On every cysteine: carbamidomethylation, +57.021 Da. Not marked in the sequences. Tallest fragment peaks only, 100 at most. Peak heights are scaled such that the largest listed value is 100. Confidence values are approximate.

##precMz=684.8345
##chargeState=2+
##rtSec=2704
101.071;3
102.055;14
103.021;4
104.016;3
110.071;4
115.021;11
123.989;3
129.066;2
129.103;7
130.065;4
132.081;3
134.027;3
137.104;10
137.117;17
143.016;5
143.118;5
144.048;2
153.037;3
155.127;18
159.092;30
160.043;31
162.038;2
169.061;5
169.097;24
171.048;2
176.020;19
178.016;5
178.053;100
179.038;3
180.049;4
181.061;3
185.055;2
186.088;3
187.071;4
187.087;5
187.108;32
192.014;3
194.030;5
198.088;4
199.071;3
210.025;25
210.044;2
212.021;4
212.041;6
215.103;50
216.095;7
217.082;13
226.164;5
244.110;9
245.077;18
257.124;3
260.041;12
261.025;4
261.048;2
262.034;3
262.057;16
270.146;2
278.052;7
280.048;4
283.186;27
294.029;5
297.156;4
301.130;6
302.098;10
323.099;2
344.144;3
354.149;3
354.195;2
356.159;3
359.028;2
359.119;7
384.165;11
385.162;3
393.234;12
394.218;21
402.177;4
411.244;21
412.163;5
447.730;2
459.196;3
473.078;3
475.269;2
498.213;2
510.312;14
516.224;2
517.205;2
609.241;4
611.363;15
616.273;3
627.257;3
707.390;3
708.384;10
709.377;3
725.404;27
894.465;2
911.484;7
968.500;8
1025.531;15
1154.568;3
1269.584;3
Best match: VDEGGWNTVQGAK(+8) (prob. 0.99)
Chemical formula: C52[13C]6H89N15[15N]2O21
Monoisotopic mass: 1367.6561 Da
Cleavages seen: 12 of 12
Source protein: Eukaryotic translation initiation factor 4 gamma 3 (EIF4G3, O43432)
Order not fixed by the main ion series: none
Identified fragments: 101.071 [imm Q]; 102.055 [imm E]; 137.117 [y1-H2O]; 155.127 [y1]; 159.092 [imm W]; 187.108 [a2]; 215.103 [b2]; 226.164 [y2]; 257.124 [internal QGA]; 283.186 [y3]; 301.130 [internal GGW]; 302.098 [internal DEG]; 344.144 [b3]; 359.119 [internal DEGG]; 384.165 [internal WNT-H2O]; 393.234 [y4-H2O]; 394.218 [y4-NH3]; 402.177 [internal WNT]; 411.244 [y4]; 447.730 [y8-NH3(2+)]; 459.196 [internal GWNT]; 510.312 [y5]; 611.363 [y6]; 707.390 [y7-H2O]; 725.404 [y7]; 911.484 [y8]; 968.500 [y9]; 1025.531 [y10]; 1154.568 [y11]; 1269.584 [y12]

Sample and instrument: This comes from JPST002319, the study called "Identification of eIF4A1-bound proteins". The material is from Homo sapiens. Experimental condition: strain: HEK293; material: cells; extract: streptavidin pulldown; silac mix: light naive cells vs heavy SBP-tagged eIF4A1-expressing cells. The enzyme used for digestion was trypsin. Data acquired on Q Exactive.